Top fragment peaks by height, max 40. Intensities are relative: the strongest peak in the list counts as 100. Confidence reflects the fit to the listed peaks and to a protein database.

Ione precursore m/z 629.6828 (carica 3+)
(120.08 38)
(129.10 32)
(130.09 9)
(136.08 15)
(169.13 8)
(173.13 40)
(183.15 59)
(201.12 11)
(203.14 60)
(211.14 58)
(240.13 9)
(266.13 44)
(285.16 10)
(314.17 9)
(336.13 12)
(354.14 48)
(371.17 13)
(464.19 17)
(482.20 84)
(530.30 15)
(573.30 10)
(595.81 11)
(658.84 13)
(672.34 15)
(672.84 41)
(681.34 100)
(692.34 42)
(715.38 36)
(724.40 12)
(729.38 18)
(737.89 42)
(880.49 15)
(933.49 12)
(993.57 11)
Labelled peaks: [(203.14, "y2"), (354.14, "b3"), (482.20, "b4"), (692.34, "b6"), (595.81, "b11²⁺"), (681.34, "b13²⁺"), (737.89, "b14²⁺"), (336.13, "b3-H2O"), (464.19, "b4-H2O"), (672.34, "b13-H2O²⁺"), (672.84, "b13-NH3²⁺"), (729.38, "b14-NH3²⁺"), (183.15, "PI-CO internal"), (211.14, "PI internal"), (266.13, "HQ internal"), (285.16, "LGN internal")]
ID: TDHQPIKEGALGNIPIIA
Match confidence: high
Molecular formula: C84H139N23O26; Theoretical neutral mass: 1886.0262 Da; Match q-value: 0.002; Peptide ends: one end was not made by the enzyme; Residues whose order the peaks leave open: T1-H3, P5-I6, K7-L11, G12-N13, P15-I16, I17-A18

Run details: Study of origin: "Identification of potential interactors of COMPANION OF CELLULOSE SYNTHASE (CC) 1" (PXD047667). Species of origin: Arabidopsis thaliana. 10-day liquid-grown seedlings; microsomal fraction, GFP-Trap agarose immunoprecipitation, on-bead trypsin digestion, C18 desalting; LC-MS/MS on Q Exactive HF. The sample: material: seedlings; time: 10 days growth; medium: liquid half-strength Murashige and Skoog with 1% sucrose; extract: microsomal fraction, anti-GFP immunoprecipitation. Protein cleavage by trypsin. Run on Q Exactive HF, fragmented with HCD.